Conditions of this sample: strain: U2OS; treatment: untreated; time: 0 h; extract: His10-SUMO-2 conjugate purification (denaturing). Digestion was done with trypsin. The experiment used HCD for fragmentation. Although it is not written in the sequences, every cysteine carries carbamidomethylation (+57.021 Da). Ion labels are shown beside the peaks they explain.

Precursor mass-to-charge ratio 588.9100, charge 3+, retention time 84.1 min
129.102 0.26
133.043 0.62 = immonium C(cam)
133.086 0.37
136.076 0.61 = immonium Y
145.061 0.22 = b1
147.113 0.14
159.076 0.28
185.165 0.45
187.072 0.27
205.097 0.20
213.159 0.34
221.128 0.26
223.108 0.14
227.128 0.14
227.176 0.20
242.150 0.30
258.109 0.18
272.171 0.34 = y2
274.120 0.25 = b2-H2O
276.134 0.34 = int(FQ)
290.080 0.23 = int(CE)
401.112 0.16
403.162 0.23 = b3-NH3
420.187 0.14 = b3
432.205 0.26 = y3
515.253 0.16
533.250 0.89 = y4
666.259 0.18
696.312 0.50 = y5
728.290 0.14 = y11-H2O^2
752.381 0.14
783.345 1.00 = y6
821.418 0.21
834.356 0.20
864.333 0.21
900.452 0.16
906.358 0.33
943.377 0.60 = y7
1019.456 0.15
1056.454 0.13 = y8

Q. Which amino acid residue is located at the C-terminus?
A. Arginine [R].

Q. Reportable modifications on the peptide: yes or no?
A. Yes, carbamylation on the N-terminus.

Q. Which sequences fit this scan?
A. (+43.01)-TFQCELCSYTCPR 0.99

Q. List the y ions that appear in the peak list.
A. y2, y3, y4, y5, y6, y7 and y8.

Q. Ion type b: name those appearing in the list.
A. b1 and b3.